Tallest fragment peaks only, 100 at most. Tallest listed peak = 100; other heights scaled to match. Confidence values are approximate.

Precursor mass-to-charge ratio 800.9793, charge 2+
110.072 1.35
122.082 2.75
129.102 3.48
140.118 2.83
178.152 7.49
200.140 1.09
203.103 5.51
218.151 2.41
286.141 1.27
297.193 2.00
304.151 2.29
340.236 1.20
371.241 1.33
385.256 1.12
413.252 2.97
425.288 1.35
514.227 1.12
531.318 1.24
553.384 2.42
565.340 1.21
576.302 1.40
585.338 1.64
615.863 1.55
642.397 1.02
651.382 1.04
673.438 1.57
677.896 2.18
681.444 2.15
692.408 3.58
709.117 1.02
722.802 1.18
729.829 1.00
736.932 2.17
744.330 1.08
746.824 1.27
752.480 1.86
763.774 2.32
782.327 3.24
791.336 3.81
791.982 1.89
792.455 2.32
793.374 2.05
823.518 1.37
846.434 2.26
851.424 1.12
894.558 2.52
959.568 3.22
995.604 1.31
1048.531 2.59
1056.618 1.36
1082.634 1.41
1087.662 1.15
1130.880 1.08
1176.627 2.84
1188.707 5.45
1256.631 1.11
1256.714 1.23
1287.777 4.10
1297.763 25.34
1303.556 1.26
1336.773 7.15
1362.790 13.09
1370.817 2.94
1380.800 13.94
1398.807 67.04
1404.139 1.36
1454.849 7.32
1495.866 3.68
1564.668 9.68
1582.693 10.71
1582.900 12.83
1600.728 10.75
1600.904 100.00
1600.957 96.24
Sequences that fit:
- GAGKVTKSAQKAQKAK: 90%
Modifications: none | Formula: C68H125N23O21 | Share of listed intensity explained: 27% | Bonds covered: 8 of 15 | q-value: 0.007 | Observed mass: 1599.944 Da | Stretches of unproven order: G1-K4, S8-Q10, A12-K14
Annotated peaks: 1600.96 is prec, 1454.85 is b15, 1188.71 is y11, 1287.78 is y12, 692.41 is b14++, 129.10 is y1-H2O, 959.57 is y9, 413.25 is b5, 218.15 is y2, 791.98 is prec-H2O++, 673.44 is y6, 1056.62 is b11, 1087.66 is y10, 385.26 is a5, 200.14 is y2-H2O, 642.40 is b7

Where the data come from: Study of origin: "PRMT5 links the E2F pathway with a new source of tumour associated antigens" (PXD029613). The sample is from Homo sapiens. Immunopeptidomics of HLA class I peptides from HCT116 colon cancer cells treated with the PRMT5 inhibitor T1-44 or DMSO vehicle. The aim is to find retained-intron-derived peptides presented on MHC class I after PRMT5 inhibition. Recorded for this sample: strain: HCT116; material: colon cancer cells. Note that the peptides were measured with no protease digestion. Run on Orbitrap Fusion Lumos.